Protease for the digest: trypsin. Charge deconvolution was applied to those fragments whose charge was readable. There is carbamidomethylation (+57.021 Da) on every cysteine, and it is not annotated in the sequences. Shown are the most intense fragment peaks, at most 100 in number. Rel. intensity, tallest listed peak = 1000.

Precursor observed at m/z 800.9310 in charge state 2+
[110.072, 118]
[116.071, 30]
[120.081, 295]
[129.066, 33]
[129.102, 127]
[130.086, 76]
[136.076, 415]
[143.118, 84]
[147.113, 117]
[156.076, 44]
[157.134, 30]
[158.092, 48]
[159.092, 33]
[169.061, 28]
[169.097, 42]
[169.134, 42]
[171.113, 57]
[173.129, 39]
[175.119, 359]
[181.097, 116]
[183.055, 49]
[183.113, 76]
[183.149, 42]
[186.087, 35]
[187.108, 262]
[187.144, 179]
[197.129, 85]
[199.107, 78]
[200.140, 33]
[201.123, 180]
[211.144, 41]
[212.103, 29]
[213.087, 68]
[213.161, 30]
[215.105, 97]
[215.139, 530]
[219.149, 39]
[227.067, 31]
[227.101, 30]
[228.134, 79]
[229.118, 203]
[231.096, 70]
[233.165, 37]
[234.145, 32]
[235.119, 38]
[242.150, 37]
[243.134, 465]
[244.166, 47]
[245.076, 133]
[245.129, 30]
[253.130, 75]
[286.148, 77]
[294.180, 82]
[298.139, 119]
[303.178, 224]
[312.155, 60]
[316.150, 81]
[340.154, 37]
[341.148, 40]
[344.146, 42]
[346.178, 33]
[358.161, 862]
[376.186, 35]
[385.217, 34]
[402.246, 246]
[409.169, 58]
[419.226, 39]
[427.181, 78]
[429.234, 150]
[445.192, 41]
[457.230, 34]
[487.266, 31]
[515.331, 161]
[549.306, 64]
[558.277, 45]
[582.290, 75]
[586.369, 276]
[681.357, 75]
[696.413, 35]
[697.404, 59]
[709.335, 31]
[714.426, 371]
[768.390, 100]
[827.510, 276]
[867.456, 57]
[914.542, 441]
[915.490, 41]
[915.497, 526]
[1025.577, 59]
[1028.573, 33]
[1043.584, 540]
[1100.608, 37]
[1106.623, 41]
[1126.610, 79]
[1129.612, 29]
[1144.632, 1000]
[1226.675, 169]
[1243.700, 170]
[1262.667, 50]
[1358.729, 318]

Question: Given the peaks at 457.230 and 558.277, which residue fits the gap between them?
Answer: The difference is 101.047, which corresponds to threonine (T), residue mass 101.048.

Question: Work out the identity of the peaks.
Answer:
1144.632 y10
358.161 b3
1043.584 y9
215.139 a2
243.134 b2
914.542 y8
714.426 y6
175.119 y1
1358.729 y12
586.369 y5
827.510 y7
402.246 y3
303.178 y2
201.123 internal VT
1243.700 y11
1226.675 y11-NH3
515.331 y4
429.234 a4
245.076 internal ED
298.139 internal DVT-H2O
316.150 internal DVT
228.134 internal VQ
286.148 y2-NH3
183.113 internal VT-H2O
231.096 internal TE
213.087 internal TE-H2O
1025.577 y9-H2O
697.404 y6-NH3
158.092 y1-NH3
558.277 b5
344.146 internal EDV
445.192 internal EDVT
173.129 internal VT-CO
242.150 internal LQ
340.154 b3-H2O
457.230 b4
385.217 y3-NH3
200.140 internal VQ-CO
227.067 internal ED-H2O
213.161 internal LV

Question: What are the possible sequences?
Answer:
  LEDVTESLQALVQR [near certain]